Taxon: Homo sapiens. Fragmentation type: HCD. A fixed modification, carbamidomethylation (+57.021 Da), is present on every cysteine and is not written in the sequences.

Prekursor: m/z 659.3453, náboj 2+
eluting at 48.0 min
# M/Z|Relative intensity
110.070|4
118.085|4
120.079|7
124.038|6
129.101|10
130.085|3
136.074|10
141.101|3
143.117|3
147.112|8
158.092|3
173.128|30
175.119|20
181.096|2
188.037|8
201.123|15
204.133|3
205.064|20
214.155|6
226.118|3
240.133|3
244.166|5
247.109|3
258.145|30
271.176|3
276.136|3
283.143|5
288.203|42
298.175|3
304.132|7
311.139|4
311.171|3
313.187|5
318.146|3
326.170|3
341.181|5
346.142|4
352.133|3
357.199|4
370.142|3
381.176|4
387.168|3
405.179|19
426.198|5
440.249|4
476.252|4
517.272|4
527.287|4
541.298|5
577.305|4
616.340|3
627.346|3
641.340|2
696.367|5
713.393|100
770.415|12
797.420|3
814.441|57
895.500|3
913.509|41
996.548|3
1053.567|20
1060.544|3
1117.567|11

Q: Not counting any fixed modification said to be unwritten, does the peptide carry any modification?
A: Yes. Mods: oxidation on M4.

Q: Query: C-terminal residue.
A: Arginine, i.e. R.

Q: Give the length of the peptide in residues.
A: 12 residues long.

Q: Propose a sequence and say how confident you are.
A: SLGM[Oxidation]VTPVNDLR
How sure: confident, 99%

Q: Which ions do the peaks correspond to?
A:
y1-NH3 158.092
a2 173.128
y1 175.119
b2 201.123
GM[Oxidation] internal 205.064
b3-H2O 240.133
M[Oxidation]V internal 247.109
b3 258.145
y2-NH3 271.176
y2 288.203
VTP internal 298.175
GM[Oxidation]V internal 304.132
PVN internal 311.171
LGM[Oxidation] internal 318.146
b4-CH4SO 341.181
y6²⁺ 357.199
b4-H2O 387.168
b4 405.179
PVND internal 426.198
b5-CH4SO 440.249
y4 517.272
b6-CH4SO 541.298
y5 616.340
p-CH4SO²⁺ 627.346
y6-NH3 696.367
y6 713.393
y7-NH3 797.420
y7 814.441
y8-H2O 895.500
y8 913.509
y9-CH4SO 996.548
y10-CH4SO 1053.567
y9 1060.544
y10 1117.567

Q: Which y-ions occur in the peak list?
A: y1, y2, y4, y5, y6, y7, y8, y9 and y10.

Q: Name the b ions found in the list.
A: b2, b3 and b4.

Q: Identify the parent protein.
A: Alpha-adducin (ADD1, P35611), residues 120 to 131.

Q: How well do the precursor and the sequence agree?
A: +0.2 ppm, based on a calculated m/z of 659.3452.